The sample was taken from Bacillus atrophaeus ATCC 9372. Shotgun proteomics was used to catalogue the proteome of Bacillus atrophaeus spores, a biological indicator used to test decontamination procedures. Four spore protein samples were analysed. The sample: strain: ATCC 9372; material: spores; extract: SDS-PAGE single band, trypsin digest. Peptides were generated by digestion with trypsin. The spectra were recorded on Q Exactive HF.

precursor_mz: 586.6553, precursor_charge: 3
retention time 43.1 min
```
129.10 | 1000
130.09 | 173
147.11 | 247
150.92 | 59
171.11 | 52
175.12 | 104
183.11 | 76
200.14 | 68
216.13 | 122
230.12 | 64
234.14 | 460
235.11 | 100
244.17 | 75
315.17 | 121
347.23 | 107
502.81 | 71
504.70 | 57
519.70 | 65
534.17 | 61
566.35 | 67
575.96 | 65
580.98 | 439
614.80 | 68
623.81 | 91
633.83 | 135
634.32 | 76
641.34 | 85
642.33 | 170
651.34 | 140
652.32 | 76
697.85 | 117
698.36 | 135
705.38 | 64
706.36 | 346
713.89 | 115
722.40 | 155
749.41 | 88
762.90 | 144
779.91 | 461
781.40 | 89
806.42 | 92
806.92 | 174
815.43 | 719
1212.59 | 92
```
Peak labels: 147.11: y(1); 234.14: y(2); 347.23: y(3); 705.38: y(6); 722.40: y(13)²⁺; 779.91: y(14)²⁺; 815.43: y(15)²⁺; 200.14: b(2); 315.17: b(3); 642.33: b(12)²⁺; 706.36: b(13)²⁺; 762.90: b(14)²⁺; 806.42: b(15)²⁺; 129.10: y(1)-H2O; 130.09: y(1)-NH3; 216.13: y(2)-H2O; 713.89: y(13)-NH3²⁺; 806.92: y(15)-NH3²⁺; 183.11: b(2)-NH3; 633.83: b(12)-NH3²⁺; 697.85: b(13)-NH3²⁺; 580.98: precursor-NH3³⁺; 171.11: internal GI; 698.36: b(13)-NH3²⁺ isotope
Peptide: KADQNGGIRLETQLSK (0.99)
Elemental formula: C73H128N24O26
Theoretical neutral mass: 1756.9432 Da
Precursor error: +0.5 ppm
Intensity explained: 78%
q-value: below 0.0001
Measured neutral mass: 1756.944 Da
Order not fixed by the main ion series: Q4-L10, E11-T12